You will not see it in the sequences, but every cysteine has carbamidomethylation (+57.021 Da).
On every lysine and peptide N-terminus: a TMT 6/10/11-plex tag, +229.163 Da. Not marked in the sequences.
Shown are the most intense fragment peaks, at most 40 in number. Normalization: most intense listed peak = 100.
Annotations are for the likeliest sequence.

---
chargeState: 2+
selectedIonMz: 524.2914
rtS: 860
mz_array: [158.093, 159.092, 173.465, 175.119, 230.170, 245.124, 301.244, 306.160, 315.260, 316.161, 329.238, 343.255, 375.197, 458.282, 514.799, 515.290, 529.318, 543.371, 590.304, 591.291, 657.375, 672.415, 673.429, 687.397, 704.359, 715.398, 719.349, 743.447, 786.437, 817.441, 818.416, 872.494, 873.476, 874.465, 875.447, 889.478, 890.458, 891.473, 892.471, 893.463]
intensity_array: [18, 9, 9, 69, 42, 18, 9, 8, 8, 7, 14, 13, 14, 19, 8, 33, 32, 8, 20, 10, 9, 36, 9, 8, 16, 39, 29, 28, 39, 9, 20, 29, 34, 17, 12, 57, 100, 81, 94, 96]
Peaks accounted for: 175.119 is y1 +R, 590.304 is y5, 719.349 is y6 +E, 329.238 is b1 +V, 458.282 is b2 +E, 529.318 is b3 +A, 715.398 is b4 +W, 786.437 is b5 +A, 873.476 is b6 +S, 158.093 is y1-NH3, 245.124 is y2-NH3, 316.161 is y3-NH3, 301.244 is a1, 515.290 is p-H2O 2+, 159.092 is immonium W, 230.170 is cleaved tag
Top candidate: VEAWASR [very high, 99%]
Mods: only the fixed ones; Chemical formula: C44[13C]4H75N12[15N]O13; Calculated monoisotopic mass: 1046.5712 Da; Backbone bonds with an ion: 6 of 6; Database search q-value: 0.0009; From protein: Serine hydroxymethyltransferase (CHLRE_06g293950v5, A0A2K3DQH9); Neutral mass: 1046.568 Da

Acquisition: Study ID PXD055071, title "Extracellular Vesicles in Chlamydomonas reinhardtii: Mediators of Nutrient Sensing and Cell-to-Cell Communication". The sample analysed here came from Chlamydomonas reinhardtii. Sample conditions: material: extracellular vesicles from culture medium. The peptides come from proteins digested with trypsin. Run on Orbitrap Fusion, fragmented with HCD.